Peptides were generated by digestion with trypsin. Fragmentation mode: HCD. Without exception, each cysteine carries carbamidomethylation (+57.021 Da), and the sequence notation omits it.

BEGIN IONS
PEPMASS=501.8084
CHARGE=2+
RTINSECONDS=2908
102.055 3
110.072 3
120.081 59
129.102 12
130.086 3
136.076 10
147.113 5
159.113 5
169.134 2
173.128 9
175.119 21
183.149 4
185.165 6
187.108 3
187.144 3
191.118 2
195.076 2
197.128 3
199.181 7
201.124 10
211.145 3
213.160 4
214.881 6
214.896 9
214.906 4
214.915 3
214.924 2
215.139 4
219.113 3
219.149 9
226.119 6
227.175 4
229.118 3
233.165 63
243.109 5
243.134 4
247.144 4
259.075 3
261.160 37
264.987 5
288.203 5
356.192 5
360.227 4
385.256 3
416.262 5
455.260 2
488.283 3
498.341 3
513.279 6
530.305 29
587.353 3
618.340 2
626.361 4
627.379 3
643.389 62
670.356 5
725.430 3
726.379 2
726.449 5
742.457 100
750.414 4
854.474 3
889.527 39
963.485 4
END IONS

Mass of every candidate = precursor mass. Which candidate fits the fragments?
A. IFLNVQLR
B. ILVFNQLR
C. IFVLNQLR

Candidate C. Matched b and y ions by option: 8 for A, 7 for B and 10 for C.

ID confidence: very high, 99%
Fragment matches:
y6: 742.457
a2: 233.165
y5: 643.389
F immonium: 120.081
y7: 889.527
b2: 261.160
y4: 530.305
y1: 175.119
int FV-CO: 219.149
int VL-CO: 185.165
y4-NH3: 513.279
y2: 288.203
y3: 416.262
int LNQ: 356.192
int NQ: 243.109
int FV: 247.144
y5-NH3: 626.361
int VL: 213.160
b3: 360.227
b5: 587.353
y6-NH3: 725.430
int VLNQ: 455.260